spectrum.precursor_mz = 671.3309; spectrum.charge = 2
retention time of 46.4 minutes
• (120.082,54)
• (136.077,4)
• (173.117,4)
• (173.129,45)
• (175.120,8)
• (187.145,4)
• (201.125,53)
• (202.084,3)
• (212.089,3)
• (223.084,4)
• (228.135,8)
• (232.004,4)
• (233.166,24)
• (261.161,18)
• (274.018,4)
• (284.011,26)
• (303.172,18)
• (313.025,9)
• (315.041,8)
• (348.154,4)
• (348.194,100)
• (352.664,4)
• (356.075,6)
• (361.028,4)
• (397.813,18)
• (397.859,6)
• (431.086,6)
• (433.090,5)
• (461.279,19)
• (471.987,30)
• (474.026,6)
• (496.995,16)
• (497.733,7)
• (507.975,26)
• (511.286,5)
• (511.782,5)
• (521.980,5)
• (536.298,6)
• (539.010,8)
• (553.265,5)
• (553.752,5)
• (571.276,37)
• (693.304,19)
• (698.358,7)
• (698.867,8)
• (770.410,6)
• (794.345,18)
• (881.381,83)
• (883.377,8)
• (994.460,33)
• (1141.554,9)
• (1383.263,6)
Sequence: SLFLSTNM(+15.99)QER, probability 0.99
Molecular formula: C56H92N16O20S; Calculated mass: 1340.6395 Da; Precursor error: +5.8 ppm; Taxon: Homo sapiens; Observed mass: 1340.647 Da; Order not shown by the fragments: S1-L2, N7-E10
Fragment assignments:
348.194 → b(3)
881.381 → y(7)
120.082 → imm F
201.125 → b(2)
173.129 → a(2)
571.276 → y(9)^2
994.460 → y(8)
233.166 → int. LF-CO
693.304 → y(5)
461.279 → b(4)
794.345 → y(6)
261.161 → int. LF
1141.554 → y(9)
175.120 → y(1)
497.733 → y(8)^2

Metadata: Taxon: Homo sapiens. Enzyme: trypsin. MS2 fragmentation method: HCD.